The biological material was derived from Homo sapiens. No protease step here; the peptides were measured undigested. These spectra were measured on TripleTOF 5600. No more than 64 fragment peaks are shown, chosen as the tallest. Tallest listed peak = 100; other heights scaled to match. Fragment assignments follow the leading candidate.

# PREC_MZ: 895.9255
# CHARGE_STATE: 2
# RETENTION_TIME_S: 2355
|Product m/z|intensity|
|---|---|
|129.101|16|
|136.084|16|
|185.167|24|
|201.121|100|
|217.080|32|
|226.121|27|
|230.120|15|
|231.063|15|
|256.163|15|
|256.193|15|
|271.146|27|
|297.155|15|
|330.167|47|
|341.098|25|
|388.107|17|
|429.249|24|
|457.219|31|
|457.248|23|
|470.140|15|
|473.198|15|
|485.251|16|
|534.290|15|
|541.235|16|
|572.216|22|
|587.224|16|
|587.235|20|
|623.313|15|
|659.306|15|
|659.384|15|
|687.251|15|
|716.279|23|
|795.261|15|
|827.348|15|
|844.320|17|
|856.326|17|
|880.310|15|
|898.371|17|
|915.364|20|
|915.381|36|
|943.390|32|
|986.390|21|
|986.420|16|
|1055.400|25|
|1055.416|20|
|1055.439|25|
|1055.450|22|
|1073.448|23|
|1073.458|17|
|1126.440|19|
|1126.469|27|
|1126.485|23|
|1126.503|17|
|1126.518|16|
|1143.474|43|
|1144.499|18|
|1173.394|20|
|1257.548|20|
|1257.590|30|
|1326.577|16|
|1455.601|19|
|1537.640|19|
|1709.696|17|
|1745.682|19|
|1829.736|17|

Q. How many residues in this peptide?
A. Number of residues: 17.

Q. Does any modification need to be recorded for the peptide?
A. No, nothing to report.

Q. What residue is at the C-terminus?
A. S, serine.

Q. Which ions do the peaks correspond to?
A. {"y5": 534.290, "b5": 587.235, "b6": 716.279, "b7": 844.320, "b8": 915.364, "b9": 986.420, "b10": 1073.448, "b11": 1144.499, "b12": 1257.548, "y4-H2O": 429.249, "b8-NH3": 898.371, "b10-H2O": 1055.439, "b11-H2O": 1126.469, "b13-H2O": 1326.577, "b14-H2O": 1455.601, "a2": 201.121, "a3": 330.167, "AAS internal": 230.120, "QAA internal": 271.146}

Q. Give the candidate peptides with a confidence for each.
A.
- DLENDEQAASAISELVS 99%

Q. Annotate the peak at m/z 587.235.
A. That's b5 at m/z 587.235, in other words the first 5 residues (DLEND), charge 1+.

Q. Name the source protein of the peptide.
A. Ragulator complex protein LAMTOR4 (LAMTOR4, Q0VGL1), residues 32 to 48.

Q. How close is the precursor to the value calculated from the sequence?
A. The calculated m/z comes out at 895.9182, for an error of +8.2 ppm.

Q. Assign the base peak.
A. The peak at m/z 201.121 belongs to a2, i.e. the first 2 residues (DL), charge 1+, minus CO.